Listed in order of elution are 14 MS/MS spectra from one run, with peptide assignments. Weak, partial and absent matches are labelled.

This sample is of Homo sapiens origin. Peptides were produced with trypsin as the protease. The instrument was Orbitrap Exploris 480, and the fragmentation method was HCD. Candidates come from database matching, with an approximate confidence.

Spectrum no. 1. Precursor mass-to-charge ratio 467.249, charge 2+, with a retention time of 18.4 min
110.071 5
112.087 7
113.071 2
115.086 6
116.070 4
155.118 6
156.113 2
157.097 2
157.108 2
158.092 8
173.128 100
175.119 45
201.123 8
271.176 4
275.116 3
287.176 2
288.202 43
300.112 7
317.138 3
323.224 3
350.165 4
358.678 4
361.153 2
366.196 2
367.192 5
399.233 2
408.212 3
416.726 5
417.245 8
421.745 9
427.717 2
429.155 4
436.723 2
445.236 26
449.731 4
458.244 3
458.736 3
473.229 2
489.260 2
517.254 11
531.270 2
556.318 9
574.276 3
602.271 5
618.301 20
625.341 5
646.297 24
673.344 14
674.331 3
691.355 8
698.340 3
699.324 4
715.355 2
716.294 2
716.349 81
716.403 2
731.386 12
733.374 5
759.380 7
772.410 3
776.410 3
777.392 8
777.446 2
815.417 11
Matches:
1) TVC(cam)REIR [99%]
Calculated monoisotopic mass: 932.4862 Da
Matched intensity: 73%
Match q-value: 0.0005
Taxon: Homo sapiens
Stretches of unproven order: none
Ions assigned: 175.119 = y1; 288.202 = y2; 417.245 = y3; 287.176 = y4^2; 733.374 = y5; 367.192 = y5^2; 416.726 = y6^2; 201.123 = b2; 361.153 = b3; 517.254 = b4; 646.297 = b5; 759.380 = b6; 157.108 = y1-H2O; 158.092 = y1-NH3; 271.176 = y2-NH3; 399.233 = y3-H2O; 556.318 = y4-NH3; 716.349 = y5-NH3; 358.678 = y5-NH3^2; 815.417 = y6-NH3; 408.212 = y6-NH3^2; 173.128 = a2; 489.260 = a4; 618.301 = a5; 731.386 = a6; 458.244 = parent-H2O^2; 458.736 = parent-NH3^2; 317.138 = int. C(cam)R; 112.087 = immonium R-NH3

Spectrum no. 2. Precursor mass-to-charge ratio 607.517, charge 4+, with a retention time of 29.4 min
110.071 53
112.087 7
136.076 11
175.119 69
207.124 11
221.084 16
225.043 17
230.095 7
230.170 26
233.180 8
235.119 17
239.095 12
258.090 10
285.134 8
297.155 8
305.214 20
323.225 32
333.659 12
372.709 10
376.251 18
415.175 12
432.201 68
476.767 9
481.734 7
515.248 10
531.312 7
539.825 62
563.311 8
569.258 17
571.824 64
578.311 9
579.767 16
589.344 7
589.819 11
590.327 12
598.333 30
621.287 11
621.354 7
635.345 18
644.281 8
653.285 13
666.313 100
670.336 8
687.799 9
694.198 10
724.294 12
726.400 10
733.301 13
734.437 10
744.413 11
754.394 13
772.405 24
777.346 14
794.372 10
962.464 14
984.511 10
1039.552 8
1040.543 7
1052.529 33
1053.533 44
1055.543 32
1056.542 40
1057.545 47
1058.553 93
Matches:
1) (tmtpro)-AW(ox)GHPC(cam)EM(ox)C(cam)PAQPHPC(cam)R [75%]
2) something else [25%]
Ions assigned: 175.119 = y1; 432.201 = y3; 569.258 = y4; 285.134 = y4^2; 666.313 = y5; 333.659 = y5^2; 794.372 = y6; 962.464 = y8; 481.734 = y8^2; 376.251 = b1; 635.345 = b3; 772.405 = b4; 515.248 = b6^2; 579.767 = b7^2; 653.285 = b8^2; 733.301 = b9^2; 415.175 = y3-NH3; 777.346 = y6-NH3; 754.394 = b4-H2O; 644.281 = b8-H2O^2; 724.294 = b9-H2O^2; 744.413 = a4; 297.155 = int. PAQ; 694.198 = int. PC(cam)EM(ox)C(cam); 110.071 = immonium H; 112.087 = immonium R-NH3; 305.214 = whole tag

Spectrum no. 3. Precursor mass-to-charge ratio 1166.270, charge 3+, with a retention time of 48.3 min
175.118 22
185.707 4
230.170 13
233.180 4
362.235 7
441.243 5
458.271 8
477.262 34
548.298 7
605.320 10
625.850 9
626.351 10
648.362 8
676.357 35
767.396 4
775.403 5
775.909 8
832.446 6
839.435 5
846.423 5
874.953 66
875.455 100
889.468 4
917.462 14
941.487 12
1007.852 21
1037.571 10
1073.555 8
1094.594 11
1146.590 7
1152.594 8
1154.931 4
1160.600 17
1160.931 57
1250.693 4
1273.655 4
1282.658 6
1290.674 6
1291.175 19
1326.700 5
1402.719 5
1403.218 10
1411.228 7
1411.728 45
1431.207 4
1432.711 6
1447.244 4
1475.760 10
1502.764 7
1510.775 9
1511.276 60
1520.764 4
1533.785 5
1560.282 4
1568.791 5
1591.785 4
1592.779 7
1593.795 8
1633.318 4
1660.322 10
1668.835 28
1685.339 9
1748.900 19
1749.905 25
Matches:
1) (tmtpro)-GDAGAP(ox)GAP(ox)GGK(tmtpro)GDAGAP(ox)GERGPP(ox)GLAGAP(ox)GLR [35%]
2) something else [65%]
Ions assigned: 175.118 = y1; 458.271 = y4; 1037.571 = y11; 1094.594 = y12; 1250.693 = y13; 625.850 = y13^2; 775.403 = y16^2; 839.435 = y18^2; 1290.674 = y25^2; 1411.228 = y28^2; 1510.775 = y31^2; 362.235 = b1; 477.262 = b2; 548.298 = b3; 605.320 = b4; 676.357 = b5; 846.423 = b7; 917.462 = b8; 1748.900 = b14; 874.953 = b14^2; 441.243 = y4-NH3; 1402.719 = y28-NH3^2; 1411.728 = b26-H2O^2; 1447.244 = b27-H2O^2; 1511.276 = b29-H2O^2; 648.362 = a5; 889.468 = a8; 1160.600 = parent-NH3^3; 832.446 = int. P(ox)GGK(tmtpro)GD; 626.351 = y13^2 M+1; 775.909 = y16^2 M+1; 875.455 = b14^2 M+1; 1160.931 = parent-NH3^3 M+1; 1403.218 = y28-NH3^2 M+1; 1749.905 = b14 M+1

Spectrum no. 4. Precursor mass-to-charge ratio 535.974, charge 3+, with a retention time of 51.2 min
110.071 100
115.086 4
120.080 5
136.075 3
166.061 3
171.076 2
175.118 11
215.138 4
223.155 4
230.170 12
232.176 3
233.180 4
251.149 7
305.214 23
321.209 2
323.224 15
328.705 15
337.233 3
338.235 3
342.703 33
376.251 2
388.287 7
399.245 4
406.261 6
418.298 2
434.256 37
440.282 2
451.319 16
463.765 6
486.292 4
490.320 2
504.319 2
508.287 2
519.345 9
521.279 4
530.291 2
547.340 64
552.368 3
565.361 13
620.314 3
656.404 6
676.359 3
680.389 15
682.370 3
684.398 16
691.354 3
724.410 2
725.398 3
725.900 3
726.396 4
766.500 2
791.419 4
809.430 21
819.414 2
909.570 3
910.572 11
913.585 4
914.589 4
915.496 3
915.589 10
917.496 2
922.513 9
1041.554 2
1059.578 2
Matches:
1) (tmtpro)-EIHLEN(deam)NK(tmtpro) [99%]
Calculated monoisotopic mass: 1604.9019 Da
Matched intensity: 69%
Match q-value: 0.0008
Taxon: Homo sapiens
Stretches of unproven order: none
Ions assigned: 451.319 = y1; 565.361 = y2; 680.389 = y3; 809.430 = y4; 922.513 = y5; 1059.578 = y6; 530.291 = y6^2; 434.256 = b1; 547.340 = b2; 684.398 = b3; 342.703 = b3^2; 399.245 = b4^2; 463.765 = b5^2; 1041.554 = b6; 521.279 = b6^2; 791.419 = y4-H2O; 406.261 = a1; 519.345 = a2; 656.404 = a3; 223.155 = int. IH-CO; 251.149 = int. IH; 110.071 = immonium H; 305.214 = whole tag

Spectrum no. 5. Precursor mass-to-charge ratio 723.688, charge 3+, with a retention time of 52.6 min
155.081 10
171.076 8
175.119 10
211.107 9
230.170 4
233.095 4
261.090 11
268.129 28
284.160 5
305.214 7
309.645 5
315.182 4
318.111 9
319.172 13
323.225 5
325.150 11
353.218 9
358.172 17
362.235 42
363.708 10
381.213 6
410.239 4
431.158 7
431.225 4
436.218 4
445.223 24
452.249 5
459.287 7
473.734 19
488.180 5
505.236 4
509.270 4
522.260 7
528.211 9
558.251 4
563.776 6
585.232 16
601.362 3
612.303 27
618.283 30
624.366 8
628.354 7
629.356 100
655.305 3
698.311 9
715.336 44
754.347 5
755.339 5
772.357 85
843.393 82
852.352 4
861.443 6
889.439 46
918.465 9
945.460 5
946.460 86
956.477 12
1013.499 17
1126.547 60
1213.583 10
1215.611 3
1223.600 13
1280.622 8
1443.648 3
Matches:
1) (tmtpro)-GPP(ox)GP(ox)M(ox)GPP(ox)GLAGPP(ox)GESGR [75%]
2) something else [25%]
Ions assigned: 175.119 = y1; 319.172 = y3; 505.236 = y5; 618.283 = y6; 309.645 = y6^2; 715.336 = y7; 358.172 = y7^2; 772.357 = y8; 843.393 = y9; 956.477 = y10; 1013.499 = y11; 1126.547 = y12; 563.776 = y12^2; 1223.600 = y13; 612.303 = y13^2; 1280.622 = y14; 362.235 = b1; 459.287 = b2; 629.356 = b4; 889.439 = b6; 946.460 = b7; 1213.583 = b10; 698.311 = y7-NH3; 754.347 = y8-H2O; 601.362 = a4; 861.443 = a6; 918.465 = a7; 155.081 = int. GP; 171.076 = int. P(ox)G; 211.107 = int. PP(ox); 233.095 = int. P(ox)M(ox)-CO; 261.090 = int. P(ox)M(ox); 268.129 = int. PP(ox)G; 284.160 = int. P(ox)GL; 318.111 = int. GP(ox)M(ox); 325.150 = int. GPP(ox)G; 381.213 = int. PP(ox)GL; 431.158 = int. P(ox)GP(ox)M(ox); 452.249 = int. PP(ox)GLA; 488.180 = int. P(ox)GP(ox)M(ox)G; 509.270 = int. PP(ox)GLAG; 528.211 = int. PP(ox)GP(ox)M(ox); 585.232 = int. PP(ox)GP(ox)M(ox)G; 305.214 = whole tag

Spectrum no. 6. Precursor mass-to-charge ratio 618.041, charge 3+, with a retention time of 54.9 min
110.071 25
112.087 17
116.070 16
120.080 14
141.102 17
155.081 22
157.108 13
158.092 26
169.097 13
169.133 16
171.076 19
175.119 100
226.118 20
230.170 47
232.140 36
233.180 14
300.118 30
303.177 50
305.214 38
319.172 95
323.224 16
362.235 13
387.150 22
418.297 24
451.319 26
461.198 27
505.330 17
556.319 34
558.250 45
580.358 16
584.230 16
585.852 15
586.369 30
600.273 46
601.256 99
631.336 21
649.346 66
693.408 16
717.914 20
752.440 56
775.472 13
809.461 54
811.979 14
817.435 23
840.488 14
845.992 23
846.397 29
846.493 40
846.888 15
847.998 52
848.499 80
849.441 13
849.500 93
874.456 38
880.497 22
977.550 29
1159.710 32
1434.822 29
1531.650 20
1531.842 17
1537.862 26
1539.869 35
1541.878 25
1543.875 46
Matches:
1) (tmtpro)-ISSTPAK(tmtpro)LE(me)QR [85%]
2) something else [15%]
Calculated monoisotopic mass: 1851.1075 Da
Matched intensity: 20%
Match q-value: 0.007
Taxon: Homo sapiens
Stretches of unproven order: S3-T4, P5-E9
Ions assigned: 175.119 = y1; 303.177 = y2; 1159.710 = y7; 580.358 = y7^2; 1434.822 = y10; 717.914 = y10^2; 418.297 = b1; 505.330 = b2; 693.408 = b4; 775.472 = b9^2; 157.108 = y1-H2O; 158.092 = y1-NH3; 112.087 = immonium R-NH3; 305.214 = whole tag

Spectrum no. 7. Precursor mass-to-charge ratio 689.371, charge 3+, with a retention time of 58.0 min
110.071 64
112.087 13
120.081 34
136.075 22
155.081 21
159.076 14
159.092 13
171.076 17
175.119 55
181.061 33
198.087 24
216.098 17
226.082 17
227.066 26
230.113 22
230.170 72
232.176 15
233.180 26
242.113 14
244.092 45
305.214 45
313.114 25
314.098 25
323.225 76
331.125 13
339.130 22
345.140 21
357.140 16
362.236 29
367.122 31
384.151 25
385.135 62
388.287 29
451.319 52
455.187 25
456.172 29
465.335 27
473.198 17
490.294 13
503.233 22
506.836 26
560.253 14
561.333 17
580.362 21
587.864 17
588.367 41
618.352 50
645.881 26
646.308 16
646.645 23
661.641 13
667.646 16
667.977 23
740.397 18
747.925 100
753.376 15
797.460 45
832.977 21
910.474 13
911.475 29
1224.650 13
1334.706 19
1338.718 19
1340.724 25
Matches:
1) QDSAAVGFDYK(tmtpro)EK(tmtpro) [99%]
Calculated monoisotopic mass: 2065.0977 Da
Matched intensity: 45%
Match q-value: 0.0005
Taxon: Homo sapiens
Stretches of unproven order: Q1-D2, G7-F8
Ions assigned: 451.319 = y1; 580.362 = y2; 506.836 = y3^2; 588.367 = y4^2; 645.881 = y5^2; 747.925 = y7^2; 797.460 = y8^2; 832.977 = y9^2; 244.092 = b2; 331.125 = b3; 473.198 = b5; 226.082 = b2-H2O; 227.066 = b2-NH3; 313.114 = b3-H2O; 314.098 = b3-NH3; 384.151 = b4-H2O; 385.135 = b4-NH3; 455.187 = b5-H2O; 456.172 = b5-NH3; 216.098 = a2; 230.113 = int. SAA; 345.140 = int. DSAA; 120.081 = immonium F; 136.075 = immonium Y; 305.214 = whole tag

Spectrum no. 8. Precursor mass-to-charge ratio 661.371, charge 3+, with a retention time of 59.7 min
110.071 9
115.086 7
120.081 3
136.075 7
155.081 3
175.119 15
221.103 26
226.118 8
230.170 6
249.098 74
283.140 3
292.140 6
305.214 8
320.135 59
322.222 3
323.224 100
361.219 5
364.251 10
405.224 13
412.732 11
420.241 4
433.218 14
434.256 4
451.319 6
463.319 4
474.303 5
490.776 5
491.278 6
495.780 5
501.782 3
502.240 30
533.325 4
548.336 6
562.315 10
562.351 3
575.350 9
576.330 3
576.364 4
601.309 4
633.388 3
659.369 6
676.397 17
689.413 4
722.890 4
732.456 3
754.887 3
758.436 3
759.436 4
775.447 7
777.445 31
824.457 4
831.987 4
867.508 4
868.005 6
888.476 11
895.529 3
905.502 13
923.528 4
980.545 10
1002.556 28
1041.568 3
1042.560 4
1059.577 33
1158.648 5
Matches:
1) (tmtpro)-Q(-nh3)HALSVGPQTTTLSVR [70%]
2) something else [30%]
Ions assigned: 175.119 = y1; 361.219 = y3; 474.303 = y4; 575.350 = y5; 676.397 = y6; 777.445 = y7; 905.502 = y8; 1002.556 = y9; 501.782 = y9^2; 1059.577 = y10; 1158.648 = y11; 824.457 = b5; 412.732 = b5^2; 923.528 = b6; 980.545 = b7; 490.776 = b7^2; 659.369 = y6-NH3; 759.436 = y7-H2O; 888.476 = y8-NH3; 1041.568 = y10-H2O; 1042.560 = y10-NH3; 895.529 = a6; 283.140 = int. GPQ; 110.071 = immonium H; 305.214 = whole tag; 491.278 = b7^2 M+1

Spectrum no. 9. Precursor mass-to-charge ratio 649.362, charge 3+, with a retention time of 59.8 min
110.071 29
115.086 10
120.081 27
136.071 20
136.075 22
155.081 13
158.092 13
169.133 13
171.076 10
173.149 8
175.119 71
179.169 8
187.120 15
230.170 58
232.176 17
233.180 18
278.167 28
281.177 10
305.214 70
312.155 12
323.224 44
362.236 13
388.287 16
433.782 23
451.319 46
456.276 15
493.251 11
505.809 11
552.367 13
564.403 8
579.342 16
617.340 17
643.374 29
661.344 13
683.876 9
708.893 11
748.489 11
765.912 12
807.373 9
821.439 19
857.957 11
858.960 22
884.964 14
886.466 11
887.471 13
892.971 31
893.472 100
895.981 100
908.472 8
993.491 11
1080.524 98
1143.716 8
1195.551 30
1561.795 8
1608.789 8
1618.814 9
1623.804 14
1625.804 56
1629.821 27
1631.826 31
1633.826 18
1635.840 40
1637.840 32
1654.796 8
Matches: no confident match

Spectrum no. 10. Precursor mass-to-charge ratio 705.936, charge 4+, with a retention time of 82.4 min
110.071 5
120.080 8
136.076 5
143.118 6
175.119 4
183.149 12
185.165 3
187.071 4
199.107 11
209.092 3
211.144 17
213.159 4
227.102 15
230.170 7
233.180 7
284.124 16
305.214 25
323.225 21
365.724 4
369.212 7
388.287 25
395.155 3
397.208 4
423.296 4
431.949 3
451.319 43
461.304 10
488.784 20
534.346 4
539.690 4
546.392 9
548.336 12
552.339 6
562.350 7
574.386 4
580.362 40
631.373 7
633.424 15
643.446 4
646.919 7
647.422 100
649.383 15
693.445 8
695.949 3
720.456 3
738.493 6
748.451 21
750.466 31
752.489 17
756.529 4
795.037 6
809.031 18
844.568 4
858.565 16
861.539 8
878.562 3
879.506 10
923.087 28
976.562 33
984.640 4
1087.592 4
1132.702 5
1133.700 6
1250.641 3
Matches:
1) K(tmtpro)DTVIK(tmtpro)PLLVEPEGLEK(tmtpro) [85%]
2) (tmtpro)-KDTVIK(tmtpro)PLLVEPEGLEK(tmtpro) [10%]
Calculated monoisotopic mass: 2819.7194 Da
Matched intensity: 77%
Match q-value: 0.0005
Taxon: Homo sapiens
Stretches of unproven order: K1-D2
Ions assigned, taking the likeliest candidate: 451.319 = y1; 580.362 = y2; 693.445 = y3; 750.466 = y4; 879.506 = y5; 976.562 = y6; 488.784 = y6^2; 548.336 = b2; 649.383 = b3; 748.451 = b4; 861.539 = b5; 647.422 = b6^2; 431.949 = b6^3; 695.949 = b7^2; 752.489 = b8^2; 809.031 = b9^2; 539.690 = b9^3; 858.565 = b10^2; 923.087 = b11^2; 562.350 = y2-H2O; 1087.592 = y7-H2O; 631.373 = b3-H2O; 365.724 = b4-H2O^2; 720.456 = a4; 183.149 = int. PL-CO; 185.165 = int. VI-CO; 187.071 = int. EG; 199.107 = int. EP-CO; 209.092 = int. EP-H2O; 211.144 = int. PL; 213.159 = int. VI; 227.102 = int. EP; 284.124 = int. PEG; 397.208 = int. PEGL; 423.296 = int. PLLV; 546.392 = int. IK(tmtpro); 552.339 = int. PLLVE; 643.446 = int. IK(tmtpro)P; 756.529 = int. IK(tmtpro)PL; 305.214 = whole tag

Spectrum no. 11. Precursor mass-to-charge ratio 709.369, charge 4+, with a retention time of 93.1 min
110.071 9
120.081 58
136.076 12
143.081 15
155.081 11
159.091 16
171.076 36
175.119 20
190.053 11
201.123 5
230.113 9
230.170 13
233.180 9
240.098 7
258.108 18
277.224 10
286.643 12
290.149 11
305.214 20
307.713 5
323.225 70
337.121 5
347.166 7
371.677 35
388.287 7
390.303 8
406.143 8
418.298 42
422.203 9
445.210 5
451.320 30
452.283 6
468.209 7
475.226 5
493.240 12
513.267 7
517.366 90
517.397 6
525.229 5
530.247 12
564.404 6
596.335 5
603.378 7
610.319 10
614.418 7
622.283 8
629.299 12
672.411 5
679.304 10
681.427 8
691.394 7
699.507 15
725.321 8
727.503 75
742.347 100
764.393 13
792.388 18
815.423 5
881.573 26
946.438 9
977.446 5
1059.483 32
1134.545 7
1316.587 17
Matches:
1) (tmtpro)-IVPLPGPP(ox)GAEGLP(ox)GSP(ox)GFP(ox)GPQGDR [70%]
2) something else [30%]
Ions assigned: 175.119 = y1; 290.149 = y2; 347.166 = y3; 475.226 = y4; 286.643 = y5^2; 629.299 = y6; 742.347 = y7; 371.677 = y7^2; 445.210 = y8^2; 946.438 = y9; 1059.483 = y10; 530.247 = y10^2; 1316.587 = y13; 977.446 = y20^2; 418.298 = b1; 517.366 = b2; 614.418 = b3; 727.503 = b4; 881.573 = b6; 725.321 = y7-NH3; 390.303 = a1; 699.507 = a4; 143.081 = int. P(ox)G-CO; 155.081 = int. PG; 171.076 = int. P(ox)G; 240.098 = int. GAE-H2O; 258.108 = int. GAE; 422.203 = int. PGPP(ox)G; 468.209 = int. PP(ox)GAE; 493.240 = int. PGPP(ox)GA; 525.229 = int. PP(ox)GAEG; 120.081 = immonium F; 305.214 = whole tag

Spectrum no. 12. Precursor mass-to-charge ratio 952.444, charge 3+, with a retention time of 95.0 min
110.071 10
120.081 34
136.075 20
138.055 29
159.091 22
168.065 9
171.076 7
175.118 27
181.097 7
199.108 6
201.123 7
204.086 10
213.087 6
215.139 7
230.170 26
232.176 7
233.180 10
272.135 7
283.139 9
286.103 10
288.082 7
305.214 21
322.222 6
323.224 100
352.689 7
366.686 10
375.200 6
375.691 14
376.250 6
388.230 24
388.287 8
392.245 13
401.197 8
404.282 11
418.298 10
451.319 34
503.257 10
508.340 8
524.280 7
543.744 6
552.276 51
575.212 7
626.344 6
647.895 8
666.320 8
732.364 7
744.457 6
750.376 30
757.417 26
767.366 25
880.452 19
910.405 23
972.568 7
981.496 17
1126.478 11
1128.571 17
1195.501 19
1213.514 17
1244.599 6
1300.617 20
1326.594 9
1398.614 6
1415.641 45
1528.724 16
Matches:
1) (tmtpro)-SC(cam)PTC(cam)TDSLLN(deam)GDFTITYDVNR as its M+1 isotope [90%]
Calculated monoisotopic mass: 2853.3122 Da
Matched intensity: 55%
Taxon: Homo sapiens
Stretches of unproven order: P3-T4, T6-D7, G12-D13, V20-N21
Ions assigned: 175.118 = y1; 388.230 = y3; 503.257 = y4; 666.320 = y5; 767.366 = y6; 880.452 = y7; 981.496 = y8; 1128.571 = y9; 1300.617 = y11; 1415.641 = y12; 1528.724 = y13; 392.245 = b1; 552.276 = b2; 750.376 = b4; 910.405 = b5; 1126.478 = b7; 1213.514 = b8; 1326.594 = b9; 272.135 = y2-NH3; 1398.614 = y12-NH3; 732.364 = b4-H2O; 1195.501 = b8-H2O; 524.280 = a2; 181.097 = int. PT-H2O; 199.108 = int. PT; 201.123 = int. SL; 215.139 = int. TI; 288.082 = int. N(deam)GD; 575.212 = int. PTC(cam)TD; 120.081 = immonium F; 136.075 = immonium Y; 305.214 = whole tag

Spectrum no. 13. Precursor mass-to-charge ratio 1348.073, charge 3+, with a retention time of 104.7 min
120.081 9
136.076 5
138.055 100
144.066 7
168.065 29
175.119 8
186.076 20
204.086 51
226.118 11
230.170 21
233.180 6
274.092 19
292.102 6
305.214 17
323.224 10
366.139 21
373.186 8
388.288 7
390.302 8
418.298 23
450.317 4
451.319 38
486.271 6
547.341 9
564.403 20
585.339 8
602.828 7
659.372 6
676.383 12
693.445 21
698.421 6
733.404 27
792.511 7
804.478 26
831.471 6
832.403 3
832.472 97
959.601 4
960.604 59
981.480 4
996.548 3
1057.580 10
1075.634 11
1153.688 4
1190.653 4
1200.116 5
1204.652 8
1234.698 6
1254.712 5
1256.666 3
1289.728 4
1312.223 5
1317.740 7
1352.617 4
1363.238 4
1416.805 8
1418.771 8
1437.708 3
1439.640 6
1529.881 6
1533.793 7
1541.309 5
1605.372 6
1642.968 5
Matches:
1) (tmtpro)-IEEGVPQFLVLISSGK(tmtpro)SDDEVDDPAVELK(tmtpro) as its M+1 isotope [99%]
Calculated monoisotopic mass: 4040.2027 Da
Matched intensity: 59%
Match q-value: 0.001
Taxon: Homo sapiens
Stretches of unproven order: P6-Q7, S13-K16, S17-D18, P24-A25
Ions assigned: 451.319 = y1; 564.403 = y2; 693.445 = y3; 792.511 = y4; 960.604 = y6; 1075.634 = y7; 1190.653 = y8; 1289.728 = y9; 1418.771 = y10; 1533.793 = y11; 1200.116 = y17^2; 1256.666 = y18^2; 1605.372 = y24^2; 418.298 = b1; 547.341 = b2; 676.383 = b3; 733.404 = b4; 832.472 = b5; 1057.580 = b7; 1204.652 = b8; 1317.740 = b9; 1416.805 = b10; 1529.881 = b11; 1642.968 = b12; 1153.688 = b16^2; 1254.712 = b18^2; 1312.223 = b19^2; 1541.309 = b23^2; 390.302 = a1; 804.478 = a5; 226.118 = int. PQ; 373.186 = int. PQF; 486.271 = int. PQFL; 585.339 = int. PQFLV; 698.421 = int. PQFLVL; 120.081 = immonium F; 305.214 = whole tag

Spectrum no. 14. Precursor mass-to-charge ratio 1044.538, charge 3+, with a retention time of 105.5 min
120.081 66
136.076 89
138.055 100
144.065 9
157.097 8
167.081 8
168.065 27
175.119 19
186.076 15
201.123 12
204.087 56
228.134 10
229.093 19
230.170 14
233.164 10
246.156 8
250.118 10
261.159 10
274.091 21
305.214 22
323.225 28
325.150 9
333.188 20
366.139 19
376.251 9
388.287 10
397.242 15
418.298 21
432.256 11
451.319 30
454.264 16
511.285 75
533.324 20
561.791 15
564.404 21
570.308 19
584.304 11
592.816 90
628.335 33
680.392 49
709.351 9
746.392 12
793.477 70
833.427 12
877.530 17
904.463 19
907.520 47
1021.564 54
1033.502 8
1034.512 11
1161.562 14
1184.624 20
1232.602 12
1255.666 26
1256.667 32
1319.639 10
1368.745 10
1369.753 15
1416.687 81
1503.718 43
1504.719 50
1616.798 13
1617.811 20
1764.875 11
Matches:
1) (tmtpro)-IDFLNNYALFLSPSAQQ(deam)ASWQVSAR [95%]
Calculated monoisotopic mass: 3130.6048 Da
Matched intensity: 57%
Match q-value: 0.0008
Taxon: Homo sapiens
Stretches of unproven order: W20-Q21
Ions assigned: 175.119 = y1; 246.156 = y2; 333.188 = y3; 432.256 = y4; 746.392 = y6; 833.427 = y7; 904.463 = y8; 1033.502 = y9; 1161.562 = y10; 1232.602 = y11; 1319.639 = y12; 1416.687 = y13; 1503.718 = y14; 1616.798 = y15; 418.298 = b1; 533.324 = b2; 680.392 = b3; 793.477 = b4; 907.520 = b5; 1021.564 = b6; 1184.624 = b7; 1255.666 = b8; 1368.745 = b9; 201.123 = int. LS; 228.134 = int. LN; 229.093 = int. NN; 233.164 = int. FL-CO; 261.159 = int. FL; 120.081 = immonium F; 136.076 = immonium Y; 305.214 = whole tag; 1256.667 = b8 M+1; 1369.753 = b9 M+1; 1504.719 = y14 M+1; 1617.811 = y15 M+1